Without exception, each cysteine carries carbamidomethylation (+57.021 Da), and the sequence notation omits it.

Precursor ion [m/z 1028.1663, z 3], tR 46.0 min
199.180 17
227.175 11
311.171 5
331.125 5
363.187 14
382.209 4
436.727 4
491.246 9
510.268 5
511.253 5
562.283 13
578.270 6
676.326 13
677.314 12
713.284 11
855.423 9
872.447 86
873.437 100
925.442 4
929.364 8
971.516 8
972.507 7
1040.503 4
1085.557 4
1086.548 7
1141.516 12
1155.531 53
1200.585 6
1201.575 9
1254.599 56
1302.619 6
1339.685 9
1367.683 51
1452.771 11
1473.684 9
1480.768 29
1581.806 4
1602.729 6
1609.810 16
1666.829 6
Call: IITDYRDYDVLIEGNTDN[+0.9840]VPVNAQSEK (0.75) / IITDYRDYDVLIEGN[+0.9840]TDNVPVNAQSEK (0.15)
Same sequence; the site is what is uncertain.
Neutral mass: 3081.477 Da
Assigned peaks (top candidate): 363.187 y3 | 491.246 y4 | 562.283 y5 | 676.326 y6 | 872.447 y8 | 436.727 y8++ | 971.516 y9 | 1086.548 y10 | 1201.575 y11 | 1302.619 y12 | 1473.684 y14 | 1602.729 y15 | 227.175 b2 | 1040.503 b8 | 1155.531 b9 | 578.270 b9++ | 1254.599 b10 | 1367.683 b11 | 1480.768 b12 | 1609.810 b13 | 1666.829 b14 | 855.423 y8-NH3 | 199.180 a2 | 1339.685 a11 | 1452.771 a12 | 1581.806 a13 | 311.171 int. PVN | 331.125 int. NTD | 382.209 int. PVNA | 510.268 int. PVNAQ

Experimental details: The sample was prepared from Prevotella intermedia ATCC 25611 = DSM 20706. Sample conditions: strain: ATCC 25611. The peptides come from proteins digested with trypsin. These spectra were measured on Orbitrap Fusion Lumos.